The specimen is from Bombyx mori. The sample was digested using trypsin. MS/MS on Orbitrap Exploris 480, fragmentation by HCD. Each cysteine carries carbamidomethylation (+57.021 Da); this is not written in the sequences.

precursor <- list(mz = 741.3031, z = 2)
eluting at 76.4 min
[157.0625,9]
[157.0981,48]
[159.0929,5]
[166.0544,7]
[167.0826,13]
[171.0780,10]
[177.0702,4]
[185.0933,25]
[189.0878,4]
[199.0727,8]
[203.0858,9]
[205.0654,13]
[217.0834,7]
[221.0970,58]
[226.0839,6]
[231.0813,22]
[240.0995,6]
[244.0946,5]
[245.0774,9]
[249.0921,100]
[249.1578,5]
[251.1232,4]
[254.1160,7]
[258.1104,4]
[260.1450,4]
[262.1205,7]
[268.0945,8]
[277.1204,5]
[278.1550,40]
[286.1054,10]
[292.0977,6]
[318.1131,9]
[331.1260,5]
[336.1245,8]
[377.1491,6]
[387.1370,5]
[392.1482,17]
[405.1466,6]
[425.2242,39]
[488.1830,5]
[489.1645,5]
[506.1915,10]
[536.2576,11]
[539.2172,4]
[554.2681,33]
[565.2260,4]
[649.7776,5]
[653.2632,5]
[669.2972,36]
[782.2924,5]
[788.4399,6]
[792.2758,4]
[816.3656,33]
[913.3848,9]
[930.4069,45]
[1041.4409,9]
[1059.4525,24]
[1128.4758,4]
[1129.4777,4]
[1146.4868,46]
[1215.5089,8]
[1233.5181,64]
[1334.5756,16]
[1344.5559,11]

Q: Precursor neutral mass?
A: By the relation M = (m/z − 1.00728) × 2, M is 1480.592 Da.

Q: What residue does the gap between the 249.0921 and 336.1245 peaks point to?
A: That is a gap of 87.0324, so it matches serine (S) (residue mass 87.0320).

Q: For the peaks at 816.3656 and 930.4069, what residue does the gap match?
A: Measured gap 114.0413 versus residue mass 114.0429: a match to asparagine (N).

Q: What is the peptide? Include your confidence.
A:
* M[Oxidation]TSSENFDEFMK [0.99]

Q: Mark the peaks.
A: 249.0921 (b2), 1233.5181 (y10), 221.0970 (a2), 1146.4868 (y9), 930.4069 (y7), 278.1550 (y2), 425.2242 (y3), 669.2972 (y5), 554.2681 (y4), 816.3656 (y6), 185.0933 (b2-CH4SO), 1059.4525 (y8), 231.0813 (b2-H2O), 392.1482 (internal-FDE), 1334.5756 (y11), 536.2576 (y4-H2O), 506.1915 (internal-ENFD), 171.0780 (internal-TS-H2O), 318.1131 (b3-H2O), 913.3848 (y7-NH3), 1041.4409 (y8-H2O), 245.0774 (internal-DE), 199.0727 (internal-SE-H2O), 336.1245 (b3), 1215.5089 (y10-H2O), 262.1205 (internal-NF), 217.0834 (internal-SE), 226.0839 (internal-EN-H2O), 405.1466 (b4-H2O), 377.1491 (internal-NFD), 277.1204 (internal-EF), 244.0946 (internal-EN), 331.1260 (internal-SEN), 189.0878 (internal-TS), 539.2172 (internal-FDEF), 1129.4777 (y9-H2O M+1), 1128.4758 (y9-H2O), 260.1450 (y2-H2O)